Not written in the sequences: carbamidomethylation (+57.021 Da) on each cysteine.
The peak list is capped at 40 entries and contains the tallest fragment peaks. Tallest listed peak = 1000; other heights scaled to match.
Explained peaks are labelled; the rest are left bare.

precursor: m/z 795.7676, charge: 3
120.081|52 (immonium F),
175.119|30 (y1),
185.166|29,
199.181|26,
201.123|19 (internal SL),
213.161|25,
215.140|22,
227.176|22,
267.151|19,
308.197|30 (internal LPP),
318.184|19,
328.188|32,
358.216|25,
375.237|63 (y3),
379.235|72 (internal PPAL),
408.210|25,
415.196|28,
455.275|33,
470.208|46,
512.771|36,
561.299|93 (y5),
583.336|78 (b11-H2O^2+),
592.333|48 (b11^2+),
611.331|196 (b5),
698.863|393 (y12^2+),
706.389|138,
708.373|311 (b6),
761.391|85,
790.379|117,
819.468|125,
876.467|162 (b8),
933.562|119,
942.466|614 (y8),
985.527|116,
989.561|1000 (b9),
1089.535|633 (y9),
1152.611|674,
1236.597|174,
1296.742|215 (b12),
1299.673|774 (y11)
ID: FLNVHPPALPPLFFSFADSLR (almost certain, 99%)
Molecular formula: C117H169N27O27; Theoretical neutral mass: 2384.2681 Da; Precursor mass error: +5.4 ppm; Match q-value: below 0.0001; Stretches of unproven order: F1-H5, P7-A8, F14-F16, A17-D18, S19-L20

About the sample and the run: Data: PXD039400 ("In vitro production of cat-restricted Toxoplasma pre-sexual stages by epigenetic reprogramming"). The study covers Homo sapiens and Toxoplasma gondii RH. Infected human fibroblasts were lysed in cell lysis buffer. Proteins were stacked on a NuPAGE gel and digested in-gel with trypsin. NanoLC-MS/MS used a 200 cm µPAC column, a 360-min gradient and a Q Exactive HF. Conditions of this sample: strain: RH AP2XII-1 mAID / AP2XI-2 mAID; material: infected human foreskin fibroblast cells; genotype: AP2XII-1 and AP2XI-2 conditional double knockdown (auxin-inducible degron); treatment: indole-3-acetic acid (AP2 depletion); time: 48 h; medium: DMEM with 10% fetal bovine serum. Peptides were generated by digestion with trypsin. Spectra were acquired on Q Exactive HF.